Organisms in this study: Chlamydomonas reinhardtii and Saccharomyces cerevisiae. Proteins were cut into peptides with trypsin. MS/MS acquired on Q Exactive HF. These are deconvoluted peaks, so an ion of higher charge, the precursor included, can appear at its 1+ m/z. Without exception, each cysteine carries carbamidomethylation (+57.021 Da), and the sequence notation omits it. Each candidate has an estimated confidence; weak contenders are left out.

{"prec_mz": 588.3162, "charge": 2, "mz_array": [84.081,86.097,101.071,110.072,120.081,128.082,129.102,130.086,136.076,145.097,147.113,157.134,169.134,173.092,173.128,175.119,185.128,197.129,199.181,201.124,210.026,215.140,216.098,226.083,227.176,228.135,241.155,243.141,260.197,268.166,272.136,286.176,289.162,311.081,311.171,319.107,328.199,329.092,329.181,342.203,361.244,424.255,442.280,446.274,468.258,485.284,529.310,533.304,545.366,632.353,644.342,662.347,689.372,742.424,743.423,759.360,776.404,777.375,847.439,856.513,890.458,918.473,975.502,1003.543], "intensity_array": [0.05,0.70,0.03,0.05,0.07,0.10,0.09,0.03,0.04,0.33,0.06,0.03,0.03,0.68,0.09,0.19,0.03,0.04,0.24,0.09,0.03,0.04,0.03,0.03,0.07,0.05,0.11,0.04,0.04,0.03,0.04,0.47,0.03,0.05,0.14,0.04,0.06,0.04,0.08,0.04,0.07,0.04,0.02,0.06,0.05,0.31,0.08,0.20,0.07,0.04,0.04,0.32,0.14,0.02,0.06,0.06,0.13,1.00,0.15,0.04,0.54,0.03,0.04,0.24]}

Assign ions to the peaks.
175.119: y1+ +R, 446.274: y4+ +ATV, 533.304: y5+ +S, 662.347: y6+ +E, 777.375: y7+ +D, 890.458: y8+ +I, 1003.543: y9+ +L, 173.092: b2+ +TA, 286.176: b3+ +L, 644.342: y6-H2O+, 759.360: y7-H2O+, 268.166: b3-H2O+, 145.097: a2+, 157.134: int AL-CO, 173.128: int TV-CO, 185.128: int AL, 199.181: int LI-CO, 201.124: int TV, 227.176: int LI, 342.203: int LID, 86.097: Imm-L/I

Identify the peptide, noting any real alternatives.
{"TALIDESATVR": "99%"}

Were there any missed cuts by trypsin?
Zero.

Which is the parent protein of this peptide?
eIF-2-alpha kinase activator GCN1 (GCN1, P33892, Saccharomyces cerevisiae), residues 1958 to 1968.

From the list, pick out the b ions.
b2 and b3.